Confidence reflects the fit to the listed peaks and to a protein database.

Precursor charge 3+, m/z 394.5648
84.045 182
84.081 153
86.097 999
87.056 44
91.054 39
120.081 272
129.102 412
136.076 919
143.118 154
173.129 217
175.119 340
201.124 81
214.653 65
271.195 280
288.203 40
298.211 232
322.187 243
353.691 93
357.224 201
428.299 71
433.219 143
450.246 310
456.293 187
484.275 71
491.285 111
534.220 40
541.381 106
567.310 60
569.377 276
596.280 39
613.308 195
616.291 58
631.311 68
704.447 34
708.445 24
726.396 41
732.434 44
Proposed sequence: SLRVLYQFR, very high
Elemental formula: C55H88N16O13 | Theoretical neutral mass: 1180.6717 Da | Precursor error: +0.8 ppm | Share of listed intensity explained: 73% | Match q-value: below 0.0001 | From protein: DnaJ homolog subfamily C member 11 (Dnajc11, Q5U458) | Location: 524-532 | Observed mass: 1180.673 Da | Order not fixed by the main ion series: S1-L2
Peak labels: 175.119 [y1 +R]; 322.187 [y2 +F]; 450.246 [y3 +Q]; 613.308 [y4 +Y]; 726.396 [y5 +L]; 491.285 [y7^2 +RV]; 201.124 [b2 +SL]; 357.224 [b3 +R]; 456.293 [b4 +V]; 569.377 [b5 +L]; 732.434 [b6 +Y]; 433.219 [y3-NH3]; 596.280 [y4-NH3]; 173.129 [a2]; 428.299 [a4]; 541.381 [a5]; 704.447 [a6]; 84.045 [immonium Q-NH3]; 86.097 [immonium L/I]; 120.081 [immonium F]; 136.076 [immonium Y]

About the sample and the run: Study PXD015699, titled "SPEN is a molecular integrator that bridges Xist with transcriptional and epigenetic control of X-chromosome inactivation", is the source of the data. Derived from Mus musculus. Sample conditions: material: nuclear extract; extract: GFP-trap immunoprecipitate. Proteolysis was carried out with trypsin. Spectra were recorded on Q Exactive HF-X using HCD fragmentation.